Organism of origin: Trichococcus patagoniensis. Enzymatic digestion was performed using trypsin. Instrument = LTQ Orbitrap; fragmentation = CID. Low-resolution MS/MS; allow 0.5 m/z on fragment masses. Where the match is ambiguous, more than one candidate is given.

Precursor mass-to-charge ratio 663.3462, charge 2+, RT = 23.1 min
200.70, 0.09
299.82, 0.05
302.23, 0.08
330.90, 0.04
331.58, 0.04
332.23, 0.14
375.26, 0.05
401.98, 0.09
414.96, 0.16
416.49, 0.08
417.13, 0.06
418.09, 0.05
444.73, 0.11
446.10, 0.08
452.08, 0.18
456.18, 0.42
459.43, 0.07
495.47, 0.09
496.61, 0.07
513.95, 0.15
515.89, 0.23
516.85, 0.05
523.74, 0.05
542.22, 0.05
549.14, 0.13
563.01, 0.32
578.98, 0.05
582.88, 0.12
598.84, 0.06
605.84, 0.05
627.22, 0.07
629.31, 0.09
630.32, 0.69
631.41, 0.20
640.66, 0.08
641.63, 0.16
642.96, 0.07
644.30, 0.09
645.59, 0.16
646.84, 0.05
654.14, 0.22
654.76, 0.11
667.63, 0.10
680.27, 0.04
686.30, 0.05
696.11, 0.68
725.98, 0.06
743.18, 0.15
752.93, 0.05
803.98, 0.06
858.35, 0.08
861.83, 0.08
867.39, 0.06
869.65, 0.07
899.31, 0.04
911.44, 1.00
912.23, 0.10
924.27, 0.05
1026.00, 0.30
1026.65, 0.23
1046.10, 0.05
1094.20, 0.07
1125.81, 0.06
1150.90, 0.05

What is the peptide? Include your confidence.
AEVDPALGNGGLGR (confidence 99%)

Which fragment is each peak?
  200.70 b2
  299.82 b3
  401.98 y4
  414.96 b4
  456.18 y10^2+
  513.95 y11^2+
  563.01 y12^2+
  582.88 b6
  630.32 y7
  631.41 y7 iso1
  654.14 precursor-18^2+
  696.11 b7
  743.18 y8
  867.39 b9
  911.44 y10
  924.27 b10
  1094.20 b12